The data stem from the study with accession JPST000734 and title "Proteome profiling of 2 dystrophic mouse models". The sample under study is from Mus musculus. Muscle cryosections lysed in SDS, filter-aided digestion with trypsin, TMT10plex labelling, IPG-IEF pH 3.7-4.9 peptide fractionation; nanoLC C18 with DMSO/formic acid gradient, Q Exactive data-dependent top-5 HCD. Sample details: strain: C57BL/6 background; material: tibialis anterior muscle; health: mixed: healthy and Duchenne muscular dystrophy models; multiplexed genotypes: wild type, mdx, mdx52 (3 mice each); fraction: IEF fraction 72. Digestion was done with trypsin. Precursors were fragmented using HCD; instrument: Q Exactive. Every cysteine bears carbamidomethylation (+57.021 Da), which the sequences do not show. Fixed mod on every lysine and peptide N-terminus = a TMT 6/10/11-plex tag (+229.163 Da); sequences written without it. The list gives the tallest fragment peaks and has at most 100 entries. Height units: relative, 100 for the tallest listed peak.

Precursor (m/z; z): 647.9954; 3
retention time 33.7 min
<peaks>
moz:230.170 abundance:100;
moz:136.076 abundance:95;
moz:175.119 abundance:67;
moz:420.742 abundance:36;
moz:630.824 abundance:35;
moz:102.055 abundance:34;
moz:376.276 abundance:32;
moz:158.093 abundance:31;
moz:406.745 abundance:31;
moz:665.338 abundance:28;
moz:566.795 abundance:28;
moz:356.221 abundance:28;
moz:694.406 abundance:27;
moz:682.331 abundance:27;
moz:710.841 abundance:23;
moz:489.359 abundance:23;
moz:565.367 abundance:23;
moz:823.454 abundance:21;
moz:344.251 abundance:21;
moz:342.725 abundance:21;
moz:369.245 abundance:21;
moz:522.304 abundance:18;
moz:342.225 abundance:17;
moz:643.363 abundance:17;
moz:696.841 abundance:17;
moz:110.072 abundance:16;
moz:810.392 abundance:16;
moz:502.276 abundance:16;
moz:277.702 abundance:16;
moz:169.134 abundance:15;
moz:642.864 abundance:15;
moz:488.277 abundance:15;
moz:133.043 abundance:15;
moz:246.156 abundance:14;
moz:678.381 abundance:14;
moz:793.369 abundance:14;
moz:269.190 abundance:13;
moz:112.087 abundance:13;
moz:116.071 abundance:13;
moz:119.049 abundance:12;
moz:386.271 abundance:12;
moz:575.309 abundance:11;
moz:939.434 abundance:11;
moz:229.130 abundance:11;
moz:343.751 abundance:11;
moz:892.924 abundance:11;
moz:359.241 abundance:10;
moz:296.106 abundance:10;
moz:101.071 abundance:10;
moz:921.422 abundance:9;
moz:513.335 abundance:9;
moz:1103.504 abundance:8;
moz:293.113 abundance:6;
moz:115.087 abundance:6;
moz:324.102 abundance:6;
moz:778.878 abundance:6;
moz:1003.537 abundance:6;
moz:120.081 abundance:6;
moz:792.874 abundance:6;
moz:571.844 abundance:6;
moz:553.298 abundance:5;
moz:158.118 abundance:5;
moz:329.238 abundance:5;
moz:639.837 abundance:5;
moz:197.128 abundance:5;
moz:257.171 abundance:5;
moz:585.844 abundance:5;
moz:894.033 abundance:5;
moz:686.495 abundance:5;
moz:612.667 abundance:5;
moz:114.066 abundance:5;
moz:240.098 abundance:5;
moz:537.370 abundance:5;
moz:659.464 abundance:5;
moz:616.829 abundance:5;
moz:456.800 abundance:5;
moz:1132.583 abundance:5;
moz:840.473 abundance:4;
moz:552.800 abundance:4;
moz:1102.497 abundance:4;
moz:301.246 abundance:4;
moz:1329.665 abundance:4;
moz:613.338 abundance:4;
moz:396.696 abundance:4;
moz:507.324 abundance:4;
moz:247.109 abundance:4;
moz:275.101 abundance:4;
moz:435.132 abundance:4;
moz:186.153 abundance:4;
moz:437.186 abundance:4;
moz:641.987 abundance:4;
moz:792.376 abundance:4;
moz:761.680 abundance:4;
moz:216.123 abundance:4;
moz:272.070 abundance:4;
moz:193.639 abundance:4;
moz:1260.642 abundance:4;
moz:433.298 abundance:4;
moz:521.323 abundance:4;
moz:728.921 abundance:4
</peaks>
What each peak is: y1 +R at 175.119 | y2 +A at 246.156 | y3 +L at 359.241 | y4 +Y at 522.304 | y5 +C at 682.331 | y6 +Q at 810.392 | y7 +E at 939.434 | y8 +Y at 1102.497 | b1 +R at 386.271 | b1++ at 193.639 | b4++ +PVE at 356.221 | b5 +E at 840.473 | b5++ at 420.742 | b6 +Y at 1003.537 | b6++ at 502.276 | b7 +E at 1132.583 | b7++ at 566.795 | b8 +Q at 1260.642 | b8++ at 630.824 | b9++ +C at 710.841 | b10++ +Y at 792.376 | y1-NH3 at 158.093 | y2-NH3 at 229.130 | y6-NH3 at 793.369 | y7-H2O at 921.422 | b3-NH3 at 565.367 | b4-NH3 at 694.406 | b5-NH3 at 823.454 | precursor-H2O+++ at 641.987 | internal-PV-CO at 169.134 | internal-PV at 197.128 | internal-EY-H2O at 275.101 | internal-EY at 293.113 | internal-CY-CO at 296.106 | internal-CY at 324.102 | internal-CYL at 437.186 | imm Q at 101.071 | imm E at 102.055 | imm R-NH3 at 112.087 | imm C(cam) at 133.043 | imm Y at 136.076 | cleaved tag at 230.170 | b10++ M+1 at 792.874
Assignment: RPVEEYEQCYLAR
Probability: 99%
Molecular formula: C82[13C]4H133N22[15N]O26S
Monoisotopic mass: 1940.9617 Da
Error: +1.4 ppm
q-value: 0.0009
Protein match: Inhibitor of carbonic anhydrase (Inhca, Q9DBD0)
Organism: Mus musculus
Precursor neutral mass: 1940.964 Da